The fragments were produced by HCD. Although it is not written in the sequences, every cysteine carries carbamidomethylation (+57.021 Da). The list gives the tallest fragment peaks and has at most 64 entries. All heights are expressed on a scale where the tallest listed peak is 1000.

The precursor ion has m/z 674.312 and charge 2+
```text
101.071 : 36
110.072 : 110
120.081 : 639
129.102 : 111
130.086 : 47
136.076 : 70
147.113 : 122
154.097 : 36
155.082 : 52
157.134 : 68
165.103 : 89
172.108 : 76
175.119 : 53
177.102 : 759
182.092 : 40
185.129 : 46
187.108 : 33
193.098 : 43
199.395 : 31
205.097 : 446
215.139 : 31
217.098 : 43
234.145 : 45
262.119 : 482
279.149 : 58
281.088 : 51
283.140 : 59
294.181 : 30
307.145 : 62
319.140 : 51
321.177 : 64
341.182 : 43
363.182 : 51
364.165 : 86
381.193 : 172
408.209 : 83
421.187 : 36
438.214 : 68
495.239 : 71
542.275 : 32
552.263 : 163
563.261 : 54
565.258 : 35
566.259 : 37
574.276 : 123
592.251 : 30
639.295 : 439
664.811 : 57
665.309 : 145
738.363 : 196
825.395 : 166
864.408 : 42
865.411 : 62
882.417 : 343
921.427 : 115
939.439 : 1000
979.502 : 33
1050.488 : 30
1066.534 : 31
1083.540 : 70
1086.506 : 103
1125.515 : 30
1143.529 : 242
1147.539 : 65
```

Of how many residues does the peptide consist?
Length: 15 residues.

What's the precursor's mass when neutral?
Taking the proton mass 1.00728 off the m/z and then multiplying by 2 gives 1346.609 Da.

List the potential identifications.
GFGFGGSVSGSSSSK, probability 0.99

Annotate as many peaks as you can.
- imm F, 120.081
- y1-H2O, 129.102
- y1-NH3, 130.086
- y1, 147.113
- a2, 177.102
- int. SV, 187.108
- b2, 205.097
- y2, 234.145
- b3, 262.119
- int. GFGG, 319.140
- y3, 321.177
- y4, 408.209
- y5, 495.239
- y6, 552.263
- y13-H2O²⁺, 563.261
- b7-H2O, 592.251
- y7, 639.295
- parent-H2O²⁺, 665.309
- y8, 738.363
- y9, 825.395
- y10-H2O, 864.408
- y10, 882.417
- y11-H2O, 921.427
- y11, 939.439
- y12, 1086.506
- y13-H2O, 1125.515
- y13, 1143.529

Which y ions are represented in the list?
y1, y2, y3, y4, y5, y6, y7, y8, y9, y10, y11, y12 and y13.